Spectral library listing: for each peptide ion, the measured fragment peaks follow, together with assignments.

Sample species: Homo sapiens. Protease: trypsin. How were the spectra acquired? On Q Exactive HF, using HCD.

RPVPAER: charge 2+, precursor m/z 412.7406
120.081 -> 10, 125.071 -> 5, 129.102 -> 100, 130.086 -> 17
136.076 -> 81, 140.082 -> 5, 147.113 -> 27, 155.118 -> 4
156.076 -> 5, 157.108 -> 18 y(1)-H2O, 158.092 -> 6 y(1)-NH3, 169.133 -> 6
171.113 -> 7, 175.119 -> 42 y(1), 185.092 -> 5, 197.128 -> 6
200.139 -> 7, 207.113 -> 31, 207.124 -> 6, 215.024 -> 9
235.119 -> 33, 237.135 -> 6 b(2)-NH3, 239.105 -> 8, 239.138 -> 5
244.165 -> 7, 249.163 -> 6, 255.016 -> 6, 267.134 -> 4
272.172 -> 5, 273.028 -> 5, 289.651 -> 13, 299.208 -> 5
303.648 -> 6, 352.695 -> 5, 353.039 -> 8, 353.230 -> 10 b(3)
354.167 -> 17, 369.043 -> 7, 371.050 -> 5, 372.177 -> 5
383.215 -> 14, 384.236 -> 8, 385.231 -> 5, 395.027 -> 4
395.082 -> 5, 395.123 -> 5, 401.222 -> 18, 403.735 -> 4 precursor-H2O++
404.227 -> 36 precursor-NH3++, 453.247 -> 10, 472.250 -> 18 y(4), 521.318 -> 6 b(5)
556.262 -> 7, 571.319 -> 4 y(5), 588.279 -> 4, 605.339 -> 4
622.367 -> 6 a(6), 650.362 -> 13 b(6), 655.330 -> 7, 668.372 -> 40 y(6)
704.383 -> 9, 729.423 -> 5, 765.423 -> 12, 801.437 -> 26
ID confidence: very high

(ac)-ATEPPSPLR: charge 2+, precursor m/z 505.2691
120.081 -> 14, 124.087 -> 7, 129.102 -> 17, 130.065 -> 31
130.086 -> 8, 132.081 -> 6, 136.076 -> 100, 147.044 -> 9
147.113 -> 11, 149.045 -> 7, 159.092 -> 54, 170.060 -> 5
175.119 -> 19 y(1), 183.149 -> 8, 185.165 -> 8, 197.092 -> 19 b(2)-H2O
199.072 -> 5, 201.123 -> 7, 203.102 -> 4, 213.087 -> 7
213.159 -> 4, 215.103 -> 8 b(2), 231.098 -> 6, 240.134 -> 4
246.134 -> 6, 249.160 -> 5, 258.145 -> 11, 274.645 -> 8
276.134 -> 11, 276.155 -> 12, 277.118 -> 9, 281.125 -> 4
285.174 -> 9 y(5)++, 294.144 -> 4, 298.140 -> 5, 298.175 -> 7 int. SPL
299.062 -> 6, 301.058 -> 6, 305.161 -> 14, 317.189 -> 15
326.135 -> 10 b(3)-H2O, 331.187 -> 7, 333.700 -> 30 y(6)++, 376.198 -> 4
385.255 -> 5 y(3), 398.721 -> 10, 417.034 -> 4, 422.240 -> 4
451.230 -> 5, 472.288 -> 4 y(4), 474.218 -> 5, 489.282 -> 6
548.281 -> 8, 569.340 -> 24 y(5), 571.235 -> 4, 589.246 -> 19
661.367 -> 12, 663.383 -> 4, 666.393 -> 57 y(6), 711.344 -> 4
760.434 -> 9, 775.324 -> 5, 824.433 -> 6, 843.472 -> 4
ID confidence: very high

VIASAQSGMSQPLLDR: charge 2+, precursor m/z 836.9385
120.081 -> 31, 129.102 -> 16, 136.062 -> 12, 136.076 -> 100
136.082 -> 8, 147.113 -> 12, 159.076 -> 15 int. AS, 166.086 -> 13
175.119 -> 53 y(1), 185.092 -> 9, 185.165 -> 74 a(2), 199.072 -> 12
200.103 -> 12 int. AQ, 201.123 -> 9, 203.121 -> 11, 212.104 -> 19
213.160 -> 66 b(2), 217.081 -> 10, 223.107 -> 11, 228.207 -> 11
235.074 -> 10, 240.134 -> 13, 244.167 -> 11, 251.104 -> 16
257.057 -> 13, 265.118 -> 29, 284.196 -> 25 b(3), 290.147 -> 15 y(2)
293.113 -> 66, 296.161 -> 11, 311.171 -> 9, 325.186 -> 12
329.150 -> 17, 353.219 -> 14 b(4)-H2O, 362.135 -> 14, 371.229 -> 8 b(4)
396.156 -> 8, 403.229 -> 10 y(3), 422.156 -> 31, 463.183 -> 10
491.176 -> 36, 509.188 -> 15, 594.364 -> 12, 613.366 -> 65 y(5)
741.425 -> 11 y(6), 805.421 -> 9, 814.329 -> 10, 814.843 -> 9
828.370 -> 8, 828.457 -> 41 y(7), 959.495 -> 22 y(8), 985.447 -> 9
986.431 -> 9, 1016.518 -> 54 y(9), 1103.551 -> 83 y(10), 1155.546 -> 13
1214.587 -> 15 y(11)-NH3, 1231.611 -> 48 y(11), 1302.649 -> 26 y(12), 1304.653 -> 10
1389.681 -> 32 y(13), 1416.705 -> 8, 1460.714 -> 43 y(14), 1462.707 -> 11
ID confidence: very high

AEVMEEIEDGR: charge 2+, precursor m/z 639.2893
120.081 -> 9, 128.071 -> 5, 129.066 -> 5, 129.102 -> 18
130.086 -> 7, 136.076 -> 14, 147.113 -> 11, 155.082 -> 9
155.118 -> 10, 158.093 -> 5 y(1)-NH3, 169.133 -> 57, 173.092 -> 42 a(2)
173.128 -> 7, 175.119 -> 24 y(1), 185.165 -> 60, 197.128 -> 33
199.108 -> 12, 201.087 -> 100 b(2), 201.123 -> 11, 203.121 -> 18
208.108 -> 11, 213.160 -> 19, 215.139 -> 23, 226.118 -> 11
227.102 -> 9, 229.118 -> 6, 231.117 -> 7, 232.140 -> 43 y(2)
243.134 -> 14, 250.119 -> 5, 261.091 -> 10, 300.155 -> 31 b(3)
305.129 -> 5, 322.155 -> 23, 330.676 -> 7, 347.168 -> 10 y(3)
350.150 -> 12, 383.206 -> 6, 390.132 -> 6 int. MEE, 400.230 -> 11
476.210 -> 18 y(4), 589.293 -> 29 y(5), 592.333 -> 9, 624.254 -> 8
630.254 -> 6, 631.338 -> 35, 637.339 -> 33, 646.343 -> 64
660.346 -> 66, 700.326 -> 6 y(6)-H2O, 718.337 -> 38 y(6), 729.399 -> 15
735.400 -> 11, 735.899 -> 14, 744.405 -> 23, 759.414 -> 11
829.369 -> 8 y(7)-H2O, 830.452 -> 21, 847.378 -> 63 y(7), 920.431 -> 14
978.420 -> 70 y(8), 1077.489 -> 28 y(9), 1183.657 -> 5, 1291.684 -> 6
ID confidence: very high